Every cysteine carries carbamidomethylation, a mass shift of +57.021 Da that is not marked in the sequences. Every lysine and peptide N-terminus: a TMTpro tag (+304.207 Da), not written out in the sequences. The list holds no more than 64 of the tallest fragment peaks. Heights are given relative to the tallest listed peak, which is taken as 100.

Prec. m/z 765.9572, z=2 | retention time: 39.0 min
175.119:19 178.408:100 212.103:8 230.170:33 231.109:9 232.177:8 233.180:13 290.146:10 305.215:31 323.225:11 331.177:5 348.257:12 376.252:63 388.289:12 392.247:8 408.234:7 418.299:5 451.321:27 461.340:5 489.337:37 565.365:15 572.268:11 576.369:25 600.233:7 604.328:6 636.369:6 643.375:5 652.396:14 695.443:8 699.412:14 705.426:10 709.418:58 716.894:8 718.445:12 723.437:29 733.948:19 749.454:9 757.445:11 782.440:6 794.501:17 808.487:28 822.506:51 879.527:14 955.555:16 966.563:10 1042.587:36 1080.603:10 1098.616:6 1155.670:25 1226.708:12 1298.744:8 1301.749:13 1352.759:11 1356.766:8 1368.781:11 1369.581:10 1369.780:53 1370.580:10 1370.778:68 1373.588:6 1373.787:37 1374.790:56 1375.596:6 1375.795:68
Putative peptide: AISFVGSNK, probability 0.99
Modified residues: only the fixed ones
Molecular formula: C57[13C]14H117N13[15N]4O19
Monoisotopic mass: 1529.9063 Da
Precursor mass error: -4.2 ppm
Bond coverage: 8 of 8
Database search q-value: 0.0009
Organism: Homo sapiens
Neutral mass: 1529.900 Da
Order taken from the database: none
Marked peaks: 305.215: whole tag | 348.257: a1 | 376.252: b1 | 451.321: y1 | 461.340: a2 | 489.337: b2 | 565.365: y2 | 576.369: b3 | 652.396: y3 | 695.443: a4 | 705.426: b4-H2O | 709.418: y4 | 723.437: b4 | 757.445: precursor-NH3²⁺ | 808.487: y5 | 822.506: b5 | 879.527: b6 | 955.555: y6 | 966.563: b7 | 1042.587: y7 | 1080.603: b8 | 1155.670: y8

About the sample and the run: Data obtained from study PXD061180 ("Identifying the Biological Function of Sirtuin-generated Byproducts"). The sample under study is from Homo sapiens. Sample conditions: strain: HCT116; material: cell lysate; extract: soluble fraction after 48-58 °C heat gradient; multiplexed treatments: water control, O-acetyl-ADP-ribose, ADP-ribose, nicotinamide, NAD, AMP (1 mM each). The peptides come from proteins digested with trypsin. MS2 spectra: HCD, acquired on Orbitrap Fusion Lumos.